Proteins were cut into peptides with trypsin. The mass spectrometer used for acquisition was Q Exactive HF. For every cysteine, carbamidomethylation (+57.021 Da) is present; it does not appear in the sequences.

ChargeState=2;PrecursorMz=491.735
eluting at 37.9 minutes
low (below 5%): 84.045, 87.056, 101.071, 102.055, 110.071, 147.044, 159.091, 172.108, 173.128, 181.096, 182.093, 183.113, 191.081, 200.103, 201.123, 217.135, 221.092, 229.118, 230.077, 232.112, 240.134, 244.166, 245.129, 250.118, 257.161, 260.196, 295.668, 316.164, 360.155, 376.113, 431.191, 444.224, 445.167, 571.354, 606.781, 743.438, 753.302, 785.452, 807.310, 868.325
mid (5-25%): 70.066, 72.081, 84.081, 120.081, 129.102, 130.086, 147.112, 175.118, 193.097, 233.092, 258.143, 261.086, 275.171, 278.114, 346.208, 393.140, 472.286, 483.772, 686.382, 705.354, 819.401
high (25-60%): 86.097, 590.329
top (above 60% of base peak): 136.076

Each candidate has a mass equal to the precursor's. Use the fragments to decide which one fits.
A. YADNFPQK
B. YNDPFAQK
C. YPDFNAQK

Option B, YNDPFAQK.

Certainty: 99%
Matched peaks: [(70.066, "Imm-P"), (84.045, "Imm-Q-NH3"), (84.081, "Imm-K-NH3"), (87.056, "Imm-N"), (101.071, "Imm-Q"), (120.081, "Imm-F"), (129.102, "y1-H2O+"), (130.086, "y1-NH3+"), (136.076, "Imm-Y"), (147.112, "y1+"), (172.108, "AQ-CO internal"), (200.103, "AQ internal"), (217.135, "PF-CO internal"), (230.077, "ND internal"), (245.129, "PF internal"), (250.118, "a2+"), (257.161, "y2-H2O+"), (258.143, "y2-NH3+"), (261.086, "b2-NH3+"), (275.171, "y2+"), (278.114, "b2+"), (295.668, "y5++"), (316.164, "PFA internal"), (346.208, "y3+"), (360.155, "DPF internal"), (376.113, "b3-NH3+"), (393.140, "b3+"), (431.191, "DPFA internal"), (444.224, "PFAQ internal"), (590.329, "y5+"), (705.354, "y6+"), (819.401, "y7+")]